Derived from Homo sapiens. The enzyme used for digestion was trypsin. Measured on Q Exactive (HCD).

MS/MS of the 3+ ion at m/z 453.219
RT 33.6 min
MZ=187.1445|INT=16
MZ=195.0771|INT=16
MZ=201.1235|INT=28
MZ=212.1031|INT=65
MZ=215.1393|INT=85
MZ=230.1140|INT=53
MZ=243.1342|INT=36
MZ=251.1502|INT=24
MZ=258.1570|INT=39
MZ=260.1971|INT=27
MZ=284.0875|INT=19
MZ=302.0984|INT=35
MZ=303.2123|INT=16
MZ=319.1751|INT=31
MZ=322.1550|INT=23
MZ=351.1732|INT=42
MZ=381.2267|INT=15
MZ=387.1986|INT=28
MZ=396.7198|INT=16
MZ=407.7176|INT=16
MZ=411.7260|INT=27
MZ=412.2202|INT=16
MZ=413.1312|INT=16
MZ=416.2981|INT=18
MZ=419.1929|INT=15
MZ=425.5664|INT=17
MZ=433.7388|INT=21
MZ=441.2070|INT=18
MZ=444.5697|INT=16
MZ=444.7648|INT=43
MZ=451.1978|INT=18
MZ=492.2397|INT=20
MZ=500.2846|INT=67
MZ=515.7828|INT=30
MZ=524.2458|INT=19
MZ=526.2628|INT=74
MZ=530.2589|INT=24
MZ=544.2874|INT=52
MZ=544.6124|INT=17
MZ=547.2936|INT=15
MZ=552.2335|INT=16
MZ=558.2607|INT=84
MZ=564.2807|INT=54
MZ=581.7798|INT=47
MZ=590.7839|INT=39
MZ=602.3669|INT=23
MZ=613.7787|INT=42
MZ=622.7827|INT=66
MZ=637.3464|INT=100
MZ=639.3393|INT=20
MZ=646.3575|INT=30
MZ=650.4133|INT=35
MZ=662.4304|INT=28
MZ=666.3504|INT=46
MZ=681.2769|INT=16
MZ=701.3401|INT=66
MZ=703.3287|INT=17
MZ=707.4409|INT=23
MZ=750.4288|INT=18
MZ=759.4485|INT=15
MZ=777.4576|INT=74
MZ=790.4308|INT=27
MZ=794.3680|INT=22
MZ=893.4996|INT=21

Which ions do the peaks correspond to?
y5-CH4SO (637.3464); a2 (215.1393); y9++ (558.2607); y9-CH4SO++ (526.2628); y4-CH4SO (500.2846); y10++ (622.7827); y5 (701.3401); y4 (564.2807); y5++ (351.1732); y10-H2O++ (613.7787); y10-CH4SO++ (590.7839); y2-CH4SO (258.1570); b2 (243.1342); internal EGD (302.0984); y5-CH4SO++ (319.1751); y3-CH4SO (387.1986); y2 (322.1550); b7 (794.3680); internal EGD-H2O (284.0875); y6-CH4SO (750.4288); y3 (451.1978); y6++ (407.7176)

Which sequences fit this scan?
IEGDELHLEM(ox)R
How sure: 0.99
Other possibilities: none in contention

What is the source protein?
Retinol-binding protein 1 (RBP1, P09455), residues 111 to 121.

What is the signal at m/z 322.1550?
You are looking at y2 at m/z 322.1550, which corresponds to the last 2 residues (MR), charge 1+.

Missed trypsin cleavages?
No missed cleavages.